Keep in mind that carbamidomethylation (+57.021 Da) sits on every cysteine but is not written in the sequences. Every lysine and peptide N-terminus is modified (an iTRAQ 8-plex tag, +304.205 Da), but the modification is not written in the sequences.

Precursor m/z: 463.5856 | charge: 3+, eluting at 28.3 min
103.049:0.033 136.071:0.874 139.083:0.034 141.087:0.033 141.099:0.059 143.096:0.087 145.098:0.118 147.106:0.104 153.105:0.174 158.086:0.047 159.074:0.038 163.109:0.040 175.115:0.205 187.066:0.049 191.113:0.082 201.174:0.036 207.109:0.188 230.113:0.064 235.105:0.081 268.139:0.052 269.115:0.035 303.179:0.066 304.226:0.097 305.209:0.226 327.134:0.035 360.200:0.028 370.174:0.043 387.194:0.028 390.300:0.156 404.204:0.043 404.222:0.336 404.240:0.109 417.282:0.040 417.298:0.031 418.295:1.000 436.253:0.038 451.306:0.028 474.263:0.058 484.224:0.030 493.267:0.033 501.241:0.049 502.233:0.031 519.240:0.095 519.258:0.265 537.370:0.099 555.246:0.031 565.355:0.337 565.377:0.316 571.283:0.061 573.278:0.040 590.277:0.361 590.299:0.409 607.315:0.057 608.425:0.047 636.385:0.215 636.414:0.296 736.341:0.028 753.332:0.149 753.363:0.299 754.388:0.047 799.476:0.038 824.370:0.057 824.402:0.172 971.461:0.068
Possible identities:
#1 IFAYADTQR (prob. 0.99)
Modified residues: only the fixed ones; Elemental formula: C56[13C]7H97N16[15N]O18; Calculated monoisotopic mass: 1387.7403 Da; Error: -3.8 ppm; Share of listed intensity explained: 45%; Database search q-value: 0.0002; From protein: Catalase (Ahy_A08g037744, A0A445BRP0); Species: Arachis hypogaea; Observed mass: 1387.735 Da
Fragment ions:
  303.179 y2
  387.194 y3-17
  390.300 a1
  404.222 y3
  418.295 b1
  501.241 y4-18
  502.233 y4-17
  519.258 y4
  537.370 a2
  565.355 b2
  573.278 y5-17
  590.299 y5
  608.425 a3
  636.414 b3
  736.341 y6-17
  753.363 y6
  799.476 b4
  824.402 y7
  971.461 y8

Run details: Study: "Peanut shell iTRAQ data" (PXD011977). Organism(s): Arachis hypogaea. Peptides were produced with trypsin as the protease. Run on TripleTOF 5600.